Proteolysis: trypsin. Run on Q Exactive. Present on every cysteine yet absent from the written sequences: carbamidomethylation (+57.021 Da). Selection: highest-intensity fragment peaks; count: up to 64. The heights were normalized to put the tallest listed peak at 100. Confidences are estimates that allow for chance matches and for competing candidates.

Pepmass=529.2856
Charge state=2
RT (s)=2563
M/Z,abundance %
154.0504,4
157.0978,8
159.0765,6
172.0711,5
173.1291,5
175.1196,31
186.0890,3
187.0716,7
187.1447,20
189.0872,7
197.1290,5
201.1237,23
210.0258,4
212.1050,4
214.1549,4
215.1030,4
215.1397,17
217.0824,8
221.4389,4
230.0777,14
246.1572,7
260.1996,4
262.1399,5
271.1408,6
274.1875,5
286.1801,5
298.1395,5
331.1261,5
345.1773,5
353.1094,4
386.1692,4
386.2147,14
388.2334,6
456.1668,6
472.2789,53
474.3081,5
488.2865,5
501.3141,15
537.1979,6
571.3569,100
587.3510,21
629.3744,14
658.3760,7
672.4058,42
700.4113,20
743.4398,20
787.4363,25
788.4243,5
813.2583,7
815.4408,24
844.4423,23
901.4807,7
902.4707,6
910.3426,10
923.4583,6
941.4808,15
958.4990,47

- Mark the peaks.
  175.1196 -> y1 +R | 274.1875 -> y2 +V | 474.3081 -> y4 +SL | 571.3569 -> y5 +P | 286.1801 -> y5(2+) | 672.4058 -> y6 +T | 787.4363 -> y7 +D | 901.4807 -> y8 +N | 958.4990 -> y9 +G | 157.0978 -> b2 +VG | 271.1408 -> b3 +N | 386.1692 -> b4 +D | 941.4808 -> y9-17 | 172.0711 -> int. GN | 173.1291 -> int. SL-28 | 189.0872 -> int. DT-28 | 201.1237 -> int. SL | 217.0824 -> int. DT | 230.0777 -> int. ND | 331.1261 -> int. NDT

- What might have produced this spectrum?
  VGNDTPSLVR
Confidence in the match: 99%

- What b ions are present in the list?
  b2, b3 and b4.

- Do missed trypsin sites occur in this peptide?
  Zero.

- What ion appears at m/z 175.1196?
  m/z 175.1196 is identified as y1, representing the last residue (R), charge 1+.